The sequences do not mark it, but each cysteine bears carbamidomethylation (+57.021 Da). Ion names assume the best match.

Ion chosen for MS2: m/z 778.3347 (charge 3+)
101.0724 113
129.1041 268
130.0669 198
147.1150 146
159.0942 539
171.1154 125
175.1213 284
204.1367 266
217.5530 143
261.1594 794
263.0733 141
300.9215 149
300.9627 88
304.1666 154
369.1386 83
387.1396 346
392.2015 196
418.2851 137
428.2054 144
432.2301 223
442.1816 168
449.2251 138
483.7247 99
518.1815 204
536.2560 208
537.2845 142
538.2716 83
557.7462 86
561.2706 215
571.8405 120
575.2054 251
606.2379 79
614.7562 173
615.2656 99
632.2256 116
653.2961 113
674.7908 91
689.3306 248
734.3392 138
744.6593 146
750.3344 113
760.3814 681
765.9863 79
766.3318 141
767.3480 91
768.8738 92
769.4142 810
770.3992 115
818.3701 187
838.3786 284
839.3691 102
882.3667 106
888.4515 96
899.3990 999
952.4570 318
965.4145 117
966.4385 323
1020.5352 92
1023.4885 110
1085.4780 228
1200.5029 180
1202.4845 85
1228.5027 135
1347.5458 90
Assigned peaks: {"175.1213": "y1 +R", "304.1666": "y2 +E", "432.2301": "y3 +Q", "561.2706": "y4 +E", "689.3306": "y5 +Q", "171.1154": "b2 +IG", "538.2716": "b5 +ETH", "653.2961": "b6 +D", "767.3480": "b8 +GG", "838.3786": "b9 +A", "966.4385": "b10 +Q", "483.7247": "b10 2+", "101.0724": "immonium Q", "159.0942": "immonium W"}
Possible sequences:
1) IGETHDGGAQMDWMDQEQER, probable
Modifications: none; Calculated mass: 2331.9485 Da; Precursor mass error: +14.5 ppm; Intensity explained: 22%; Cleavages seen: 11 of 19; From protein: Elongation factor G (fusA, A0AAW9K0V5); Neutral mass: 2331.982 Da

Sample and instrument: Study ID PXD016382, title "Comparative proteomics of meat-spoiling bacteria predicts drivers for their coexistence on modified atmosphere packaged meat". Experimental condition: material: bacterial cells; medium: meat simulation medium; time: exponential growth phase. Proteolysis was carried out with trypsin. The spectra come from Q Exactive HF-X, and fragmentation was by HCD.